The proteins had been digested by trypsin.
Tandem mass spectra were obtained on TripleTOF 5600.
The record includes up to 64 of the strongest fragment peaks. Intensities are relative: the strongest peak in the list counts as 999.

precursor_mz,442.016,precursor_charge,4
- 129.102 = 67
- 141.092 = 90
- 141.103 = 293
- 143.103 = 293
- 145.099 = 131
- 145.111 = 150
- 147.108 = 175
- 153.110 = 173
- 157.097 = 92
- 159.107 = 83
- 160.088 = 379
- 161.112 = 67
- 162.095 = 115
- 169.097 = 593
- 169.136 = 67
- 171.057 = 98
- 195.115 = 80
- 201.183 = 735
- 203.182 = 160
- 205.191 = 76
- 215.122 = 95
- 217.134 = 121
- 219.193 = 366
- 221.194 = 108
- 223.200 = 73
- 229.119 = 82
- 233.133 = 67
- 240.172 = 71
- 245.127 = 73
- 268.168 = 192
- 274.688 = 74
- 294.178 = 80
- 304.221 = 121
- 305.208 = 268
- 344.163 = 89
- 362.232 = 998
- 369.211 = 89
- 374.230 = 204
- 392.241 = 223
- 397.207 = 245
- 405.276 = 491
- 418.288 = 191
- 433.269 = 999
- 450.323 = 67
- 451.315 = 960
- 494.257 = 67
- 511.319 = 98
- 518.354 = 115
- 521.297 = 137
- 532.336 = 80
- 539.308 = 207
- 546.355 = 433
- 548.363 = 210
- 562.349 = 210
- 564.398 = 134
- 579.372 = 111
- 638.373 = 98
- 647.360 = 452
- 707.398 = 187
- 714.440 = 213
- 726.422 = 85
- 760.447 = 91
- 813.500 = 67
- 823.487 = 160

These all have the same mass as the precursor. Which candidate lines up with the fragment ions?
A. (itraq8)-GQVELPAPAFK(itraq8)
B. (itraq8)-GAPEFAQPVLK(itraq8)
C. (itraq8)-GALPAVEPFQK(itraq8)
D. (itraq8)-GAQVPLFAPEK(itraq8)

C
Matches among the b and y ions: 3 for A, 4 for B, 8 for C and 3 for D.

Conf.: near certain, 99%
Labelled peaks:
451.315: y1
579.372: y2
823.487: y4
362.232: b1
433.269: b2
546.355: b3
714.440: b5
813.500: b6
562.349: y2-NH3
405.276: a2
518.354: a3
397.207: int(PAVE)
494.257: int(PAVEP)
305.208: tag ion